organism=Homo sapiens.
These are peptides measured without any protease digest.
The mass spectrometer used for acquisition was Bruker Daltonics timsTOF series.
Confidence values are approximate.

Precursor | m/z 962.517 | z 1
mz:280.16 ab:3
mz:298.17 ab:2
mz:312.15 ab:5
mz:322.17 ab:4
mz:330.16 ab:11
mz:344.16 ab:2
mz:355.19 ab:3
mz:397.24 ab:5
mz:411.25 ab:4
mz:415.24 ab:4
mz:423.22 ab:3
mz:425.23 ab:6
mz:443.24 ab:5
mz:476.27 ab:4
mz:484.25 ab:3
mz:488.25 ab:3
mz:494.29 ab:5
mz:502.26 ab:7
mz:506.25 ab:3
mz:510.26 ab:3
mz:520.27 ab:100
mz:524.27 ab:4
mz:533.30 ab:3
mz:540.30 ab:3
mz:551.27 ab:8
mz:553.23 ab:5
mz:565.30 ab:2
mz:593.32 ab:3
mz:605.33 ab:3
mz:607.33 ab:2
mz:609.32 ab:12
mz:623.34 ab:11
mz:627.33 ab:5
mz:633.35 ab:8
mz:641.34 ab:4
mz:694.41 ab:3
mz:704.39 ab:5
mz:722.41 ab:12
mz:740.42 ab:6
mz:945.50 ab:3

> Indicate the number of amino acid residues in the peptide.
Its length is 9 residues.

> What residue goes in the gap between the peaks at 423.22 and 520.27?
The difference is 97.05, which corresponds to proline (P), residue mass 97.05.

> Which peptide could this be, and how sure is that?
VETLPTVGF
How sure: 0.99
Competing matches: none in contention

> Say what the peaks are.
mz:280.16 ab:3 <internal-PTV-18>
mz:298.17 ab:2 <internal-PTV>
mz:312.15 ab:5 <unassigned>
mz:322.17 ab:4 <y3>
mz:330.16 ab:11 <b3>
mz:344.16 ab:2 <unassigned>
mz:355.19 ab:3 <internal-PTVG>
mz:397.24 ab:5 <unassigned>
mz:411.25 ab:4 <internal-LPTV>
mz:415.24 ab:4 <a4>
mz:423.22 ab:3 <y4>
mz:425.23 ab:6 <b4-18>
mz:443.24 ab:5 <b4>
mz:476.27 ab:4 <unassigned>
mz:484.25 ab:3 <unassigned>
mz:488.25 ab:3 <unassigned>
mz:494.29 ab:5 <unassigned>
mz:502.26 ab:7 <y5-18>
mz:506.25 ab:3 <unassigned>
mz:510.26 ab:3 <unassigned>
mz:520.27 ab:100 <y5>
mz:524.27 ab:4 <unassigned>
mz:533.30 ab:3 <unassigned>
mz:540.30 ab:3 <b5>
mz:551.27 ab:8 <unassigned>
mz:553.23 ab:5 <unassigned>
mz:565.30 ab:2 <unassigned>
mz:593.32 ab:3 <unassigned>
mz:605.33 ab:3 <unassigned>
mz:607.33 ab:2 <unassigned>
mz:609.32 ab:12 <unassigned>
mz:623.34 ab:11 <b6-18>
mz:627.33 ab:5 <unassigned>
mz:633.35 ab:8 <y6>
mz:641.34 ab:4 <b6>
mz:694.41 ab:3 <unassigned>
mz:704.39 ab:5 <unassigned>
mz:722.41 ab:12 <b7-18>
mz:740.42 ab:6 <b7>
mz:945.50 ab:3 <precursor-17>

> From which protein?
ADP-ribosylation factor-like protein 11 (ARL11, Q969Q4), residues 38 to 46.

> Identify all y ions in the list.
y3, y4, y5 and y6.